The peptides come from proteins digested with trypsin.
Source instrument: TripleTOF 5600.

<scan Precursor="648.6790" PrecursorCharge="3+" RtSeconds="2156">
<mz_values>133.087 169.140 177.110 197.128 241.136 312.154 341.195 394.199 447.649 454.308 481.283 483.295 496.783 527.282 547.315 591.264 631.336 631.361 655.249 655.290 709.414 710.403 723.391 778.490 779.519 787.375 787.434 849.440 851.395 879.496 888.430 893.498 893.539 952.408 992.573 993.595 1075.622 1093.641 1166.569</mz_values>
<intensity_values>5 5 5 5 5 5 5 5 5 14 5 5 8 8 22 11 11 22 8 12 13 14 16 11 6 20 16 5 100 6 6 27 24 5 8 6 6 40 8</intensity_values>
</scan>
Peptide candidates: {"ALLRQPVDVTPVWM[+15.9949]M[+15.9949]R": "probable"}
Modified residues: oxidation on M14 and oxidation on M15 | Formula: C86H142N24O23S2 | Monoisotopic mass: 1943.0121 Da | Share of listed intensity explained: 50% | Cleavages seen: 5 of 15 | Protein match: Uroporphyrinogen decarboxylase (hemE, Q8X6X5) | Neutral mass: 1943.015 Da | Residues the ladder does not order: A1-R4, Q5-V7, P11-R16
Explained peaks: internal PVD 312.154, b4 454.308, internal RQPV 481.283, b10++ 547.315, y4-CH4SO 591.264, b7 778.490, y6 851.395, y7-CH4SO 888.430, b8 893.498, b9 992.573, b10-H2O 1075.622, b10 1093.641